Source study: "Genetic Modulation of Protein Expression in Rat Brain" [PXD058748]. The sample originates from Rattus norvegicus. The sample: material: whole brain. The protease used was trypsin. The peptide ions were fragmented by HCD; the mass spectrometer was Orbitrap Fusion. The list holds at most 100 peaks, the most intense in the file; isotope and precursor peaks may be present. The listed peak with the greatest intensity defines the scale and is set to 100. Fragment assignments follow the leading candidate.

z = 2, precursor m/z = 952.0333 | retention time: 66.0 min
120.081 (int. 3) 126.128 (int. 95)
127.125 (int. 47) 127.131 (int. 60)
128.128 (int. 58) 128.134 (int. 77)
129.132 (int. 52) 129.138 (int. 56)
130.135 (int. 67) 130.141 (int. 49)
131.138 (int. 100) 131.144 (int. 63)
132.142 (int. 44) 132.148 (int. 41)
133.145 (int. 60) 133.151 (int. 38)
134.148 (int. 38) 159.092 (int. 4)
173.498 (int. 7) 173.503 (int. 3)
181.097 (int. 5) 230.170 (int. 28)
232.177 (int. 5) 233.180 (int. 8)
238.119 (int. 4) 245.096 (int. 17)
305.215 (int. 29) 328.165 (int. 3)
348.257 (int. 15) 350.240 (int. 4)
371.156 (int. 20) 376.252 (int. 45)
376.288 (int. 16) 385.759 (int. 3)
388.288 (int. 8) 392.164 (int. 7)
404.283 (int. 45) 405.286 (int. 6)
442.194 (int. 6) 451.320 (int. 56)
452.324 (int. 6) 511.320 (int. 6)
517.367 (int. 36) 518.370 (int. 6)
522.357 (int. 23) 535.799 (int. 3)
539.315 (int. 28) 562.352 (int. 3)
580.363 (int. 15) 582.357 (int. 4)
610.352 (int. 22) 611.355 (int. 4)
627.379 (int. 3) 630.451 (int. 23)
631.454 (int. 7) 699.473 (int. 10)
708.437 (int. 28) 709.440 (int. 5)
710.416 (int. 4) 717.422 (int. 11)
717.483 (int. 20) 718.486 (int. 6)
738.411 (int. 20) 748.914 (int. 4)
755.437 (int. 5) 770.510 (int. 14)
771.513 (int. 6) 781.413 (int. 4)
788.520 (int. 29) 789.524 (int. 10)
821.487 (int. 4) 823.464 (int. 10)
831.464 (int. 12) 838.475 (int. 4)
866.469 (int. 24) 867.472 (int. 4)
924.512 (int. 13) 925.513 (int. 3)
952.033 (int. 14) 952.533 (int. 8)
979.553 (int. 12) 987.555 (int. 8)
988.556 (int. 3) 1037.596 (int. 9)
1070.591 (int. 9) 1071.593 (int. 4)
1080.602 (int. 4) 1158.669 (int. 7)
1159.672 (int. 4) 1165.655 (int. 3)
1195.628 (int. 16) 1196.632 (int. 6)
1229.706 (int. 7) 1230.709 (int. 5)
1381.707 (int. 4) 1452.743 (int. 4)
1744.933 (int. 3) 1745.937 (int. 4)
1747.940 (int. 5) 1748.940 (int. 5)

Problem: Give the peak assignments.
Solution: {"451.32": "y1", "522.36": "y2", "708.44": "y3", "823.46": "y4", "924.51": "y5", "1037.60": "y6", "1165.66": "y7", "376.25": "b1", "539.32": "b2", "610.35": "b3", "738.41": "b4", "866.47": "b5", "979.55": "b6", "1080.60": "b7", "1195.63": "b8", "1381.71": "b9", "1452.74": "b10", "348.26": "a1", "511.32": "a2", "582.36": "a3", "710.42": "a4", "838.48": "a5", "952.03": "parent++", "159.09": "immonium W", "305.22": "whole tag", "126.13": "tag reporter", "127.13": "tag reporter", "127.13": "tag reporter", "128.13": "tag reporter", "128.13": "tag reporter", "129.13": "tag reporter", "129.14": "tag reporter", "130.14": "tag reporter", "130.14": "tag reporter", "131.14": "tag reporter", "131.14": "tag reporter", "132.14": "tag reporter", "132.15": "tag reporter", "133.15": "tag reporter", "133.15": "tag reporter", "134.15": "tag reporter", "452.32": "y1 isotope", "611.36": "b3 isotope", "709.44": "y3 isotope", "867.47": "b5 isotope", "925.51": "y5 isotope", "952.53": "parent++ isotope", "1196.63": "b8 isotope"}

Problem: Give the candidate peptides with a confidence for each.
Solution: {"(tmtpro)-AYAQQLTDWAK(tmtpro)": 0.99}